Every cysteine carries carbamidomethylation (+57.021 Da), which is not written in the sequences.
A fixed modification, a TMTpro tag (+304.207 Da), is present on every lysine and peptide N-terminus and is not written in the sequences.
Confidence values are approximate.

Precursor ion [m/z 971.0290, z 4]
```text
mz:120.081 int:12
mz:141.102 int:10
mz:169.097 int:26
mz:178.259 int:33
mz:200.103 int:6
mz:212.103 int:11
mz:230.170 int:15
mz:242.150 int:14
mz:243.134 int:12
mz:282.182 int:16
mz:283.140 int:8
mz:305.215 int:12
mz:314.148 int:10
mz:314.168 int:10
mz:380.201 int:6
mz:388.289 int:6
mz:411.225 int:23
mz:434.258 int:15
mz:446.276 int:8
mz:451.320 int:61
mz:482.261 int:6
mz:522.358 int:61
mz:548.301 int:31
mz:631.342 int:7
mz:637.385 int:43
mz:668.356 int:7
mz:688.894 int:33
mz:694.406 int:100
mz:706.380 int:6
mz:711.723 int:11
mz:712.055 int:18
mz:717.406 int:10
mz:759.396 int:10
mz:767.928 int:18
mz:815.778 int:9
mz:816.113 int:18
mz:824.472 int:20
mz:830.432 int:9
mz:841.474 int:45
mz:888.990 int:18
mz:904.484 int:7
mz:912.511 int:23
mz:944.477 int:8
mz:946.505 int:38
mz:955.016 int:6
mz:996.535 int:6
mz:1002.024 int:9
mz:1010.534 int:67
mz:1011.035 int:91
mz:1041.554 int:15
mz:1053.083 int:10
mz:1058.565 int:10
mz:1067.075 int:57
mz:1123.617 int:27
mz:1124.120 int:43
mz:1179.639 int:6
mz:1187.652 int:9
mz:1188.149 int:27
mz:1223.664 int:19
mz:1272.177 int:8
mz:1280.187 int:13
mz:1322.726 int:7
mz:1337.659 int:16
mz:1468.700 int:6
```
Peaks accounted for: [(451.32, "y1 +K"), (522.36, "y2 +A"), (637.39, "y3 +N[Deamidated]"), (694.41, "y4 +G"), (841.47, "y5 +F"), (912.51, "y6 +A"), (1041.55, "y7 +E"), (1322.73, "y10 +PAL"), (434.26, "b1 +E"), (548.30, "b2 +N"), (759.40, "b4 +PN"), (830.43, "b5 +A"), (944.48, "b6 +N"), (688.89, "b7^2+ +K"), (717.41, "b8^2+ +G"), (767.93, "b9^2+ +T"), (824.47, "b10^2+ +L"), (888.99, "b11^2+ +E"), (946.51, "b12^2+ +D"), (1010.53, "b13^2+ +Q"), (1067.08, "b14^2+ +I"), (1123.62, "b15^2+ +I"), (1187.65, "b16^2+ +Q"), (1280.19, "b18^2+ +AN"), (1002.02, "b13-17^2+"), (1058.57, "b14-17^2+"), (141.10, "int(PA-28)"), (169.10, "int(PA)"), (200.10, "int(QA)"), (212.10, "int(NP)"), (242.15, "int(QI)"), (243.13, "int(LE)"), (282.18, "int(PAL)"), (283.14, "int(PNA)"), (314.15, "int(QAN)"), (411.23, "int(PALE)"), (482.26, "int(PALEA)"), (120.08, "F immonium"), (305.22, "intact tag"), (1011.04, "b13^2+ isotope"), (1124.12, "b15^2+ isotope")]
ID: ENPNANKGTLEDQIIQANPALEAFGN[Deamidated]AK
Assignment confidence: very high, 99%
Modified residues: deamidation on N26
Monoisotopic mass: 3880.0788 Da
Matched intensity: 80%
Backbone bonds with an ion: 23 of 27
From protein: Myosin-6 (Myh6, Q02566)
Location: 208-235
Precursor neutral mass: 3880.087 Da
Residues the ladder does not order: P3-N4, A17-N18, P19-L21

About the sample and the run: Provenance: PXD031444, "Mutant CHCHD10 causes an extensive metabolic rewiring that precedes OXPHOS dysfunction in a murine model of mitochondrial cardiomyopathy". Taxonomy: Mus musculus. Experimental condition: material: heart. Proteolysis: trypsin. Instrument: Orbitrap Fusion Lumos (fragmentation by HCD).